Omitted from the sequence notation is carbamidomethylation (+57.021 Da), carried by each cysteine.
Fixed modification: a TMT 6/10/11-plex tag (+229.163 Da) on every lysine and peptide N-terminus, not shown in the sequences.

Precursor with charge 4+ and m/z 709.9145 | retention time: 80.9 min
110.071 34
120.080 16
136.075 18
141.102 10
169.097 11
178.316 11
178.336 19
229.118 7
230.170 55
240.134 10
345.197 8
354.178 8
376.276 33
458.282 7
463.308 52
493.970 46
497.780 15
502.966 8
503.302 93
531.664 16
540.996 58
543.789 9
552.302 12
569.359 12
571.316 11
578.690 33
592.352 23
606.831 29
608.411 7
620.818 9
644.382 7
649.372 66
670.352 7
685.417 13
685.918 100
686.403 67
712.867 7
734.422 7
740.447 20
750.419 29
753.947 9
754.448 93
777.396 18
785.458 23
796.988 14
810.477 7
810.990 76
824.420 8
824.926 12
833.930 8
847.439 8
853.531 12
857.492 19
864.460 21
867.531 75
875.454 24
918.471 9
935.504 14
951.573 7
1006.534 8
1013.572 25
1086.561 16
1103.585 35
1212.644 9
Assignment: DILDVLDKHLIPAANTGESK (99%)
Modifications: only the fixed ones; Monoisotopic mass: 2835.6314 Da; Backbone bonds with an ion: 16 of 19; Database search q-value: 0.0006; Observed mass: 2835.629 Da; Termini: one end was not made by the enzyme
Fragment annotation: 376.276 is y1; 463.308 is y2; 592.352 is y3; 649.372 is y4; 750.419 is y5; 864.460 is y6; 935.504 is y7; 1006.534 is y8; 1103.585 is y9; 552.302 is y9++; 345.197 is b1; 458.282 is b2; 785.458 is b5; 1013.572 is b7; 685.918 is b8++; 754.448 is b9++; 503.302 is b9+++; 810.990 is b10++; 540.996 is b10+++; 867.531 is b11++; 578.690 is b11+++; 951.573 is b13++; 847.439 is y6-NH3; 918.471 is y7-NH3; 1086.561 is y9-NH3; 543.789 is y9-NH3++; 141.102 is int(PA-CO); 169.097 is int(PA); 229.118 is int(LD); 240.134 is int(PAA); 354.178 is int(PAAN); 608.411 is int(KHL); 110.071 is imm. H; 230.170 is whole tag

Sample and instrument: Organism of origin: Homo sapiens. Recorded for this sample: material: cultured cells. Protease: trypsin. Spectra from Orbitrap Fusion Lumos, fragmentation method HCD.